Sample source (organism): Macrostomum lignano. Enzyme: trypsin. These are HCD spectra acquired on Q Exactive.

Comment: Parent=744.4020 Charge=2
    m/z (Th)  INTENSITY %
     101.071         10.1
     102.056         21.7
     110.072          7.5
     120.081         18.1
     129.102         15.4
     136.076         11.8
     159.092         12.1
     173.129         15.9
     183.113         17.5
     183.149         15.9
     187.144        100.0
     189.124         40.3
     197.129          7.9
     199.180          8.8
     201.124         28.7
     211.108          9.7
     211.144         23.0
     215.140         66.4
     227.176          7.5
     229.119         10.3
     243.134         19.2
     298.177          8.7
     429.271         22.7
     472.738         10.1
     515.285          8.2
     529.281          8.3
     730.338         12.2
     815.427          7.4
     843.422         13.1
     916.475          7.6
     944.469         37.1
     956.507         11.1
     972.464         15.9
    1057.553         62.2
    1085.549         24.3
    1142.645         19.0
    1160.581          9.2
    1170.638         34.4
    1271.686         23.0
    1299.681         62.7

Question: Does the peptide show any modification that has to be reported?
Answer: None.

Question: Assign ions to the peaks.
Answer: 189.12 = y2+ +VA, 1160.58 = y10+, 215.14 = b2+ +TL, 815.43 = b7+, 944.47 = b8+ +E, 472.74 = b8++, 1057.55 = b9+ +L, 529.28 = b9++, 1170.64 = b10+ +L, 1299.68 = b11+ +E, 197.13 = b2-H2O+, 187.14 = a2+, 916.48 = a8+, 1142.65 = a10+, 1271.69 = a11+, 173.13 = internal LS-CO, 183.11 = internal LS-H2O, 199.18 = internal LL-CO, 201.12 = internal LS, 211.11 = internal EV-H2O, 227.18 = internal LL, 229.12 = internal EV, 243.13 = internal EL, 102.06 = imm. E

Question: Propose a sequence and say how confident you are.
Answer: TLLSERDELLEVA [near certain]